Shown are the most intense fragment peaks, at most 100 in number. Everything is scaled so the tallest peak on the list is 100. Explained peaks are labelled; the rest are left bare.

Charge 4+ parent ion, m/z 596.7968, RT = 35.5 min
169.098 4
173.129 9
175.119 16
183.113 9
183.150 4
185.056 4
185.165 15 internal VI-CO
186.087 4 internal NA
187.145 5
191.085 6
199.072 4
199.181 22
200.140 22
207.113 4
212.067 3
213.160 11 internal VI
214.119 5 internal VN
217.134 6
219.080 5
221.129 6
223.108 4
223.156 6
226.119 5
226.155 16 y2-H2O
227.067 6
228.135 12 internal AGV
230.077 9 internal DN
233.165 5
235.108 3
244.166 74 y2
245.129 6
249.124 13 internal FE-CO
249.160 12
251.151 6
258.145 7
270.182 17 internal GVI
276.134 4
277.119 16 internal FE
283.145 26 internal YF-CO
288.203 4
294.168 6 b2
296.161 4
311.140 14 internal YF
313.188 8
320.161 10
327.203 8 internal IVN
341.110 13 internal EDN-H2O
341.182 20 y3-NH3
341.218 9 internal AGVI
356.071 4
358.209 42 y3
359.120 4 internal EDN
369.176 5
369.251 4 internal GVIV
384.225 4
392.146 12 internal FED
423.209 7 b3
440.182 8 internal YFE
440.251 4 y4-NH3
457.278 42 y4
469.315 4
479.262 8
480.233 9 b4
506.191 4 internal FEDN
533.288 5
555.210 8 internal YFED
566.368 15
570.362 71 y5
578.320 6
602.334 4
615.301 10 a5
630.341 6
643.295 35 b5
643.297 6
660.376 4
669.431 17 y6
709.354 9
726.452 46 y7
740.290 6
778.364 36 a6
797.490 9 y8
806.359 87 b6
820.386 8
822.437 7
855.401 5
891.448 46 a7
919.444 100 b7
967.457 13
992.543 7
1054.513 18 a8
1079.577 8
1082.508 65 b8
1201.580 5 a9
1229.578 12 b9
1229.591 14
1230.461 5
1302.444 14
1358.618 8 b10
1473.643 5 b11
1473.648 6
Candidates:
1. RHEGYYIYFEDNAGVIVNPK: 99%
PTMs: none
Precursor error: -0.7 ppm
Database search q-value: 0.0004
Organism: Plasmodium falciparum
Measured neutral mass: 2383.158 Da

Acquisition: Taxonomy: Plasmodium falciparum 3D7. Protein digestion was performed with trypsin. MS used: Q Exactive.